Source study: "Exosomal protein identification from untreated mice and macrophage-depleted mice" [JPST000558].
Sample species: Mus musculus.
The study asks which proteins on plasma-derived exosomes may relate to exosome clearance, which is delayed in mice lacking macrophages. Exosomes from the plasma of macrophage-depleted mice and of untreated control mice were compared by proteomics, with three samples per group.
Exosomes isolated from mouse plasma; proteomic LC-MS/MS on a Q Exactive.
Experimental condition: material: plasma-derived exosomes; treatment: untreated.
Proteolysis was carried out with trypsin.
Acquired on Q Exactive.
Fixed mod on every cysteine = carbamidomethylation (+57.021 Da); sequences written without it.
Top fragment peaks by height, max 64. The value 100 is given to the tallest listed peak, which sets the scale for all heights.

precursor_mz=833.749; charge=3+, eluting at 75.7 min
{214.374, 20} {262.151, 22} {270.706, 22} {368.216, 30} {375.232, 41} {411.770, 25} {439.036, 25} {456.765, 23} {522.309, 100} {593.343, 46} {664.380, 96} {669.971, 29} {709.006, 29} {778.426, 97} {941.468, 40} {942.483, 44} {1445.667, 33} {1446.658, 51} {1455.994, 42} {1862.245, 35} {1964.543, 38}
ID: GLEWLGVIWSGGSTDYNAAFISR
ID confidence: highly likely
Modifications: none
Formula: C115H167N29O34
Backbone bonds with an ion: 8 of 22
Order not fixed by the main ion series: G1-W9, S10-D15, S22-R23
Peak annotations: 262.151 = y2 +SR, 375.232 = y3 +I, 522.309 = y4 +F, 593.343 = y5 +A, 664.380 = y6 +A, 778.426 = y7 +N, 941.468 = y8 +Y, 1445.667 = y14, 1446.658 = y14 isotope